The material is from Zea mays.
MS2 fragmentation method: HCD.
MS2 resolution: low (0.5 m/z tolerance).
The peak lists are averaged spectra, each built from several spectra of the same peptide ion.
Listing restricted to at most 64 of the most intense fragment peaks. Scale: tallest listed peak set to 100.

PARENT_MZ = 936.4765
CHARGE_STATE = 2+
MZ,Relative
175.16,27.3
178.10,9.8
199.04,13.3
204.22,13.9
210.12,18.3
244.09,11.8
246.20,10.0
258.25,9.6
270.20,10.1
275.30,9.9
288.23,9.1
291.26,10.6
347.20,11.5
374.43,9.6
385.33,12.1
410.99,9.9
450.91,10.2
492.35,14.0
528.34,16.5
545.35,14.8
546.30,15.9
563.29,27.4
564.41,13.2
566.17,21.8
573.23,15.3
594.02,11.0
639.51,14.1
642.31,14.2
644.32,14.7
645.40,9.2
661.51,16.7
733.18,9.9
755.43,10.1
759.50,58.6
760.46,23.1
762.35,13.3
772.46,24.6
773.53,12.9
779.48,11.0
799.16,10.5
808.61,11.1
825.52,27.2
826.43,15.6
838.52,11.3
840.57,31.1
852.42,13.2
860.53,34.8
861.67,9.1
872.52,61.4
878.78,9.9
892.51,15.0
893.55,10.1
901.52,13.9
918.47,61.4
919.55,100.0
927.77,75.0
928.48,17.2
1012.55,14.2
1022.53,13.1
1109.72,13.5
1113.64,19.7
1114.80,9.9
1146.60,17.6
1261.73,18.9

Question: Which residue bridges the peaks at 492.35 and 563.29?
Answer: The difference is 70.94, which corresponds to alanine (A), residue mass 71.04.

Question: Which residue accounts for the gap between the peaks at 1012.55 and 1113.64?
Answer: Observed difference: 101.09. Matching residue: threonine (T). Residue mass: 101.05.

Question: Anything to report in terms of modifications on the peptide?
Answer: No modifications to list.

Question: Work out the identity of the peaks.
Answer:
m/z 204.22: y2
m/z 291.26: y3
m/z 492.35: y5
m/z 545.35: y6-18
m/z 546.30: y6-17
m/z 563.29: y6
m/z 564.41: y6 13C
m/z 759.50: y8
m/z 760.46: y8 13C
m/z 860.53: y9
m/z 861.67: y9 13C
m/z 872.52: y18(2+)
m/z 927.77: precursor-18(2+)
m/z 1012.55: b10
m/z 1113.64: b11
m/z 1114.80: b11 13C
m/z 1261.73: y13

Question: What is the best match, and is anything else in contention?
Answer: KPANEASSQVTPVANSSGK
Probability correct: 99%
Next best: none